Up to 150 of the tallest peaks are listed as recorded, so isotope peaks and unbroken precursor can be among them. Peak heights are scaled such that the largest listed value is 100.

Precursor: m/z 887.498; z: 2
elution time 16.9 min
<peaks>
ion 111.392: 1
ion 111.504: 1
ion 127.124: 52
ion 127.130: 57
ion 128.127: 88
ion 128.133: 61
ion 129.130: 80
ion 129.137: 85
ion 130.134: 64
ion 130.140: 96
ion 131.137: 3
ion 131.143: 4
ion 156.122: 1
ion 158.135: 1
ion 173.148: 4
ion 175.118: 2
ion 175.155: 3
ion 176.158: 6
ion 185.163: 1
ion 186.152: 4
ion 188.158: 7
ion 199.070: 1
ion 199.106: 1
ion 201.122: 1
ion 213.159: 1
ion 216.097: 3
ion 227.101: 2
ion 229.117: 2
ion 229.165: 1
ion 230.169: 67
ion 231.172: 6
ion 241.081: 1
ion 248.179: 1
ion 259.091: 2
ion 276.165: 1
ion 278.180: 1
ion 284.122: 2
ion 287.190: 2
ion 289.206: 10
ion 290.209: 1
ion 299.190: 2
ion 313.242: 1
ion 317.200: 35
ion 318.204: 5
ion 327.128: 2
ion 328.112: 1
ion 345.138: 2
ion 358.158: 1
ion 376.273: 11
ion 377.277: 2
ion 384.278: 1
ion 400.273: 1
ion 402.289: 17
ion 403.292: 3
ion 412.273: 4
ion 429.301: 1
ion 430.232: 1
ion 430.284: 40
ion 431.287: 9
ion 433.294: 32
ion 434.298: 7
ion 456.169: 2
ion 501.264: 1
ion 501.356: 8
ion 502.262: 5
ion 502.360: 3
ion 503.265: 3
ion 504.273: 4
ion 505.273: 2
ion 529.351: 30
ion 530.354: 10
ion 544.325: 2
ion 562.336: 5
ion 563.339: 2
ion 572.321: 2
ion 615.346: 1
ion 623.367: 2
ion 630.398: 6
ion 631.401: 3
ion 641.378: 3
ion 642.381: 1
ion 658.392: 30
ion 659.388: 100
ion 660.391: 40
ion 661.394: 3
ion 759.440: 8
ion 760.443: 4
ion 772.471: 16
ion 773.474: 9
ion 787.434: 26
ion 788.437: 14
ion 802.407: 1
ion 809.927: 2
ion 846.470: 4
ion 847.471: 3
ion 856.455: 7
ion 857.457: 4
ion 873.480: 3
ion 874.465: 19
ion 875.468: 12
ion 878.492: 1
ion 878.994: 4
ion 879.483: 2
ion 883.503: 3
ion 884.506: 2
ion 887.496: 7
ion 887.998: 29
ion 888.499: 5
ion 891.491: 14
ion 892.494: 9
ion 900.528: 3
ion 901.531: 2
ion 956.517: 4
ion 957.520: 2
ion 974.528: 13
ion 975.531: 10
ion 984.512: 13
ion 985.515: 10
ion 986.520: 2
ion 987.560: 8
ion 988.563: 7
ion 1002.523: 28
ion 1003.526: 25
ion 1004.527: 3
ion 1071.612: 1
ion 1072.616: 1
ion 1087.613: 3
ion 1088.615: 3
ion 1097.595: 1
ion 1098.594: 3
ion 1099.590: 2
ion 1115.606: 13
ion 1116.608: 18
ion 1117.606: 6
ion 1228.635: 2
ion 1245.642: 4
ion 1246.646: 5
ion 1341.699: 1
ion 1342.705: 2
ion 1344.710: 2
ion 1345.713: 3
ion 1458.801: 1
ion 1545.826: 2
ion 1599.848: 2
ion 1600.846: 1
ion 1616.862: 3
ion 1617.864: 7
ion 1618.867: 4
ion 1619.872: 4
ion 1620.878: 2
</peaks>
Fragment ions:
* 376.273 = y(1)
* 433.294 = y(2)
* 562.336 = y(3)
* 659.388 = y(4)
* 772.471 = y(5)
* 900.528 = y(6)
* 987.560 = y(7)
* 1116.608 = y(8)
* 1245.642 = y(9)
* 1344.710 = y(10)
* 317.200 = b(1)
* 430.284 = b(2)
* 529.351 = b(3)
* 658.392 = b(4)
* 787.434 = b(5)
* 874.465 = b(6)
* 1002.523 = b(7)
* 1115.606 = b(8)
* 1341.699 = b(10)
* 544.325 = y(3)-H2O
* 641.378 = y(4)-H2O
* 883.503 = y(6)-NH3
* 412.273 = b(2)-H2O
* 856.455 = b(6)-H2O
* 984.512 = b(7)-H2O
* 1097.595 = b(8)-H2O
* 289.206 = a(1)
* 402.289 = a(2)
* 501.356 = a(3)
* 630.398 = a(4)
* 759.440 = a(5)
* 846.470 = a(6)
* 974.528 = a(7)
* 1087.613 = a(8)
* 878.492 = p-H2O²⁺
* 887.496 = p²⁺
* 185.163 = internal LV-CO
* 199.106 = internal PE-CO
* 201.122 = internal VE-CO
* 213.159 = internal LV
* 216.097 = internal SQ
* 227.101 = internal PE
* 229.117 = internal VE
* 241.081 = internal EE-H2O
* 259.091 = internal EE
* 284.122 = internal PEG
* 327.128 = internal ESQ-H2O
* 345.138 = internal ESQ
* 358.158 = internal VEE
* 230.169 = intact tag
* 127.124 = tag reporter
* 127.130 = tag reporter
* 128.127 = tag reporter
* 128.133 = tag reporter
* 129.130 = tag reporter
* 129.137 = tag reporter
* 130.134 = tag reporter
* 130.140 = tag reporter
* 131.137 = tag reporter
* 131.143 = tag reporter
* 231.172 = intact tag 13C
* 290.209 = a(1) 13C
* 318.204 = b(1) 13C
* 377.277 = y(1) 13C
* 403.292 = a(2) 13C
* 431.287 = b(2) 13C
* 434.298 = y(2) 13C
* 502.360 = a(3) 13C
* 530.354 = b(3) 13C
* 563.339 = y(3) 13C
* 631.401 = a(4) 13C
* 642.381 = y(4)-H2O 13C
* 660.391 = y(4) 13C
* 661.394 = y(4) 13C2
* 760.443 = a(5) 13C
* 773.474 = y(5) 13C
* 788.437 = b(5) 13C
* 847.471 = a(6) 13C
* 857.457 = b(6)-H2O 13C
* 875.468 = b(6) 13C
* 884.506 = y(6)-NH3 13C
* 901.531 = y(6) 13C
* 975.531 = a(7) 13C
* 985.515 = b(7)-H2O 13C
* 986.520 = b(7)-H2O 13C2
* 988.563 = y(7) 13C
* 1003.526 = b(7) 13C
* 1004.527 = b(7) 13C2
* 1088.615 = a(8) 13C
* 1117.606 = y(8) 13C
* 1246.646 = y(9) 13C
* 1345.713 = y(10) 13C
Proposed sequence: (+229.16)-SLVEESQLPEGK(+229.16), 99%
Formula: C72[13C]8H134N16[15N]2O26
Matched intensity: 89%
Bonds covered: 11 of 11
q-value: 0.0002
Residues the ladder does not order: none

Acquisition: Digestion of the proteins employed trypsin. Fragmented by HCD.